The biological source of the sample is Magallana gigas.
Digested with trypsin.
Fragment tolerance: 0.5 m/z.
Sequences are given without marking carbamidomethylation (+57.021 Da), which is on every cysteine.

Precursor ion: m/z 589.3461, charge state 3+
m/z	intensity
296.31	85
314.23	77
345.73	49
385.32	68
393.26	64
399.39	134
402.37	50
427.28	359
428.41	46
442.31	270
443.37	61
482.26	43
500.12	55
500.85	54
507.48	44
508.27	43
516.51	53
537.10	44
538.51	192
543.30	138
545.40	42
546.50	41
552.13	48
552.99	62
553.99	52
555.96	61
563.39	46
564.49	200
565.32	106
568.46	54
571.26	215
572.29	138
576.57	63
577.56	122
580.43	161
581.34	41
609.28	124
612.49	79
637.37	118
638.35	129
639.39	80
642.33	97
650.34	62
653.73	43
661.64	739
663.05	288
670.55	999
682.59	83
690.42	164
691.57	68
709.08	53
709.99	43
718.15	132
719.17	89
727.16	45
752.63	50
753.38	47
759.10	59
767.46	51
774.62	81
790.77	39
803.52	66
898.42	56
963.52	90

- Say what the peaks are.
  y3 385.32, y4 442.31, y5 543.30, y6 690.42, y6 2+ 345.73, y7 803.52, y12 2+ 670.55, b3 314.23, b4 427.28, b7 767.46, b9 963.52, b9 2+ 482.26, b12 2+ 663.05, y12-H2O 2+ 661.64, y14-H2O 2+ 774.62, b13-H2O 2+ 682.59, b4 isotope 428.41, y4 isotope 443.37

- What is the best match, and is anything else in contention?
  1) ISIIPQDPVLFTGPLR | high

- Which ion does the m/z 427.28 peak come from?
  At m/z 427.28: b4, corresponding to the first 4 residues (ISII), charge 1+.

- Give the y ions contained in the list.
  y3, y4, y5, y6, y7 and y12.